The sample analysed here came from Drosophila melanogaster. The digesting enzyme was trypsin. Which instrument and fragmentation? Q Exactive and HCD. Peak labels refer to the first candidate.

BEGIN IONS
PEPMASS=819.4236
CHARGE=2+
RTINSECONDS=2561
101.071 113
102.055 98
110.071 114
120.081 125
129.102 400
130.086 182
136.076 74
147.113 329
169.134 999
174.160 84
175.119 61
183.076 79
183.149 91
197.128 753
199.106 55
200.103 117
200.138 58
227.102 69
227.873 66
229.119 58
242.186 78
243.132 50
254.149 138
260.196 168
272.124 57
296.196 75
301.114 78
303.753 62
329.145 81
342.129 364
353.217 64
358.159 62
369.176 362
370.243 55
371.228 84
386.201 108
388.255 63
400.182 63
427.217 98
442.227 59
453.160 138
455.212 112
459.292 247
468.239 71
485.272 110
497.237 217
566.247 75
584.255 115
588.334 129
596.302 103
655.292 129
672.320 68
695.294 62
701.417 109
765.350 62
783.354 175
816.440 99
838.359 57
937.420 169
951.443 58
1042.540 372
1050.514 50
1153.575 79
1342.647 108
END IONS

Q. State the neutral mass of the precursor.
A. 1636.833 Da; that is (m/z − 1.00728) times 2.

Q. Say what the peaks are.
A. 101.071 (imm Q), 102.055 (imm E), 129.102 (y_1-H2O), 130.086 (y_1-NH3), 147.113 (y_1), 169.134 (a_2), 197.128 (b_2), 199.106 (int PE-CO), 200.103 (int AQ), 227.102 (int PE), 229.119 (int DI), 242.186 (y_2-H2O), 243.132 (int IE), 254.149 (int PVG), 260.196 (y_2), 272.124 (int VGD), 296.196 (b_3), 301.114 (int GDQ), 329.145 (int EAQ), 342.129 (int PED), 353.217 (b_4), 358.159 (int EDI), 369.176 (int PVGD), 370.243 (y_3-H2O), 371.228 (y_3-NH3), 388.255 (y_3), 400.182 (int VGDQ), 442.227 (int IEAQ), 455.212 (int PEDI), 459.292 (y_4), 468.239 (b_5), 497.237 (int PVGDQ), 584.255 (int PEDIE), 588.334 (y_5), 596.302 (b_6), 655.292 (int PEDIEA), 701.417 (y_6), 816.440 (y_7), 937.420 (b_9), 1042.540 (y_9), 1050.514 (b_10), 1153.575 (y_10-NH3), 1342.647 (y_12)

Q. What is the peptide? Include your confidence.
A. VPVGDQPEDIEAQIK - near certain

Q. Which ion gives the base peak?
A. Ion a_2 is the peak at m/z 169.134: the first 2 residues (VP), charge 1+, minus CO.

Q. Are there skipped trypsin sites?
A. None.

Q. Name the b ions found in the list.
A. b2, b3, b4, b5, b6, b9 and b10.

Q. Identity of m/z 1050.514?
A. Identity of m/z 1050.514: b_10 - the first 10 residues (VPVGDQPEDI), charge 1+.